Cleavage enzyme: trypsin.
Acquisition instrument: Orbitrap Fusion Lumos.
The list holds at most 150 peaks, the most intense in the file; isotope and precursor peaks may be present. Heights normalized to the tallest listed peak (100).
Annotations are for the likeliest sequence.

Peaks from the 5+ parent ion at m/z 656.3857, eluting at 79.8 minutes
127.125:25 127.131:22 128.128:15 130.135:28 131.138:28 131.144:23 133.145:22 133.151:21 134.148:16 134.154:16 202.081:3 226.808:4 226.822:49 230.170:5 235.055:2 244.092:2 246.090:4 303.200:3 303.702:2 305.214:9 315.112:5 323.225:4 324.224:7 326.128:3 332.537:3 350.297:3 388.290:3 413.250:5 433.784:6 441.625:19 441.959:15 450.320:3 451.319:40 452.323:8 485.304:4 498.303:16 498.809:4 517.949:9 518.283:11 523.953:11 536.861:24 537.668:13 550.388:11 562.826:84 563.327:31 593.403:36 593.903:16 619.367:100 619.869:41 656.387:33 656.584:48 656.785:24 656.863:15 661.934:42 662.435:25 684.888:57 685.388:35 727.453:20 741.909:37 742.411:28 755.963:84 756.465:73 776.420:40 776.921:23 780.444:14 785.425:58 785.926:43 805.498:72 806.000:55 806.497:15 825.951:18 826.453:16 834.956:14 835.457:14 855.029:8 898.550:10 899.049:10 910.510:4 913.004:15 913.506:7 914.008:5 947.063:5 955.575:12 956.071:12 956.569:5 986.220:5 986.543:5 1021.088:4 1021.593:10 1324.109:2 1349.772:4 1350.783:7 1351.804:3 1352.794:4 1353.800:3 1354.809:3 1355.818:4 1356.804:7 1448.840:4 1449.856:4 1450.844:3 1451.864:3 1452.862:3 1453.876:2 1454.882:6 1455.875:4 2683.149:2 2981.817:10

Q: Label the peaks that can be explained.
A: 127.125 reporter ion, 127.131 reporter ion, 128.128 reporter ion, 130.135 reporter ion, 131.138 reporter ion, 131.144 reporter ion, 133.145 reporter ion, 133.151 reporter ion, 134.148 reporter ion, 134.154 reporter ion, 202.081 int NS, 246.090 int MN, 305.214 tag ion, 326.128 int GMH, 433.784 b2²⁺, 441.625 y9³⁺, 441.959 y9³⁺ iso1, 451.319 y1, 452.323 y1 iso1, 485.304 y10³⁺, 498.303 b3²⁺, 498.809 b3²⁺ iso1, 536.861 y7²⁺, 550.388 y2, 562.826 b4²⁺, 563.327 b4²⁺ iso1, 593.403 y8²⁺, 593.903 y8²⁺ iso1, 619.367 b5²⁺, 619.869 b5²⁺ iso1, 656.387 prec⁵⁺, 656.584 prec⁵⁺ iso1, 656.785 prec⁵⁺ iso2, 661.934 y9²⁺, 662.435 y9²⁺ iso1, 684.888 b6²⁺, 685.388 b6²⁺ iso1, 727.453 y10²⁺, 741.909 b7²⁺, 742.411 b7²⁺ iso1, 755.963 y11²⁺, 756.465 y11²⁺ iso1, 776.420 b8-H2O²⁺, 776.921 b8-H2O²⁺ iso1, 785.425 b8²⁺, 785.926 b8²⁺ iso1, 805.498 y12²⁺, 806.000 y12²⁺ iso1, 806.497 y12²⁺ iso2, 825.951 b9-H2O²⁺, 826.453 b9-H2O²⁺ iso1, 834.956 b9²⁺, 835.457 b9²⁺ iso1, 855.029 y13²⁺, 898.550 y14²⁺, 899.049 y14²⁺ iso1, 913.004 b11²⁺, 913.506 b11²⁺ iso1, 914.008 b11²⁺ iso2, 947.063 y15-NH3²⁺, 955.575 y15²⁺, 956.071 y15²⁺ iso1, 956.569 y15²⁺ iso2, 1021.088 y16²⁺, 1021.593 y16²⁺ iso1

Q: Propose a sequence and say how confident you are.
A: (tmtpro)-EK(tmtpro)EEIMNSVVGMHLGRPVLVK(tmtpro) (0.99)

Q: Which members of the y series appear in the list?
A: y1, y2, y7, y8, y9, y10, y11, y12, y13, y14, y15 and y16.

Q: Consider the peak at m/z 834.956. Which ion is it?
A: m/z 834.956 represents b9²⁺, namely the first 9 residues (EKEEIMNSV), charge 2+.

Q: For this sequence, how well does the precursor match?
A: The m/z calculates to 656.3847, so the error is +1.5 ppm.

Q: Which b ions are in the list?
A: b2, b3, b4, b5, b6, b7, b8, b9 and b11.